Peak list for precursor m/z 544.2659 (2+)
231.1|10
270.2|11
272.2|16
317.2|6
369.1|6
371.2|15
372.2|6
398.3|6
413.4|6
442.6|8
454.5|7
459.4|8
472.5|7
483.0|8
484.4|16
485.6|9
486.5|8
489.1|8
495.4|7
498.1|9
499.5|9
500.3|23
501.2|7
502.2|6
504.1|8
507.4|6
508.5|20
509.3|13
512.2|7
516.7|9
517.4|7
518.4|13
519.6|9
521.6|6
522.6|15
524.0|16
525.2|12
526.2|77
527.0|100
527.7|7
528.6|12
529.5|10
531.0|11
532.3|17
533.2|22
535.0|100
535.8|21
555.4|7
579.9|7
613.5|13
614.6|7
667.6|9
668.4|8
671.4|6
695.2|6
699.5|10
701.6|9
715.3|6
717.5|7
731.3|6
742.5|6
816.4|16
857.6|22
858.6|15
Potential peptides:
1. TEDEEIVPR | secure, 99%
Monoisotopic mass: 1086.5193 Da | Matched intensity: 24% | Backbone bonds with an ion: 5 of 8 | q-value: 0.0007 | Protein: ATP-dependent helicase/nuclease subunit A (addA, A0A1M5ZV60) | Residues: 1120-1128 | Protein's organism: Butyrivibrio fibrisolvens | Order not fixed by the main ion series: T1-E2, P8-R9
Peak assignments:
272.2,y2
371.2,y3
484.4,y4
742.5,y6
857.6,y7
231.1,b2
816.4,b7
535.0,precursor-H2O 2+
858.6,y7 M+1

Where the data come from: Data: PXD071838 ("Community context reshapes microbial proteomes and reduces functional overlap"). Peptides were generated by digestion with trypsin. How were the ions fragmented? By CID. Fragment m/z values are accurate only to about 0.5.